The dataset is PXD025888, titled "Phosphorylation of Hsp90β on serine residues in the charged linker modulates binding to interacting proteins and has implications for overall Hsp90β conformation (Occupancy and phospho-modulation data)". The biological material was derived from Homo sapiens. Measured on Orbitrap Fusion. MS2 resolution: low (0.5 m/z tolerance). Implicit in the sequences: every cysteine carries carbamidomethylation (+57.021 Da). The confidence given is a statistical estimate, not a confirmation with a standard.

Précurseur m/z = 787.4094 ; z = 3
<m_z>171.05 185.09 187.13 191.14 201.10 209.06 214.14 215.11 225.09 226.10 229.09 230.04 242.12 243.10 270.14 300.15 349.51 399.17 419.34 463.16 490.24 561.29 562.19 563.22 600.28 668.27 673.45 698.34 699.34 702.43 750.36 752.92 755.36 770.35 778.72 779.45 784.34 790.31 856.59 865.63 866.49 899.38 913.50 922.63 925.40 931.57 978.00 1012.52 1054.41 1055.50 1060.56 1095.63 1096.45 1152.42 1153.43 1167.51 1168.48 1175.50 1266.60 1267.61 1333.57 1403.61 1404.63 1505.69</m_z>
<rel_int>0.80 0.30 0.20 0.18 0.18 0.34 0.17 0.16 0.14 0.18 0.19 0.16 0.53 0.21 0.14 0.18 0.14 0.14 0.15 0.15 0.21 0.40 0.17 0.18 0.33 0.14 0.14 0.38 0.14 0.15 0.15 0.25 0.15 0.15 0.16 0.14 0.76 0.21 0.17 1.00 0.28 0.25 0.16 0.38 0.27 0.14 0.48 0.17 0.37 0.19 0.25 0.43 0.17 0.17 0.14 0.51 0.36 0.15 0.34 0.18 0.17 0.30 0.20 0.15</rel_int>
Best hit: AVAFQNPQTHVIENLHAAAYR[Label:13C(6)15N(4)] (confidence 0.99)
Mods: a heavy SILAC label on R21; Theoretical neutral mass: 2359.2061 Da; Mass error: +0.1 ppm; Explained intensity: 51%; Protein: Cytochrome b-c1 complex subunit 2, mitochondrial (UQCRC2, P22695); Position in protein: 163-183; Observed mass: 2359.206 Da
Ions assigned: 171.05: b2 | 185.09: y1 | 214.14: a3 | 242.12: b3 | 490.24: y4 | 561.29: y5 | 562.19: y5 isotope | 698.34: y6 | 699.34: y6 isotope | 702.43: y12++ | 752.92: y13++ | 865.63: y15++ | 913.50: y16-H2O++ | 922.63: y16++ | 925.40: y8 | 1054.41: y9 | 1055.50: y9 isotope | 1095.63: y19++ | 1167.51: y10 | 1168.48: y10 isotope | 1175.50: b11-H2O | 1266.60: y11 | 1267.61: y11 isotope | 1403.61: y12 | 1404.63: y12 isotope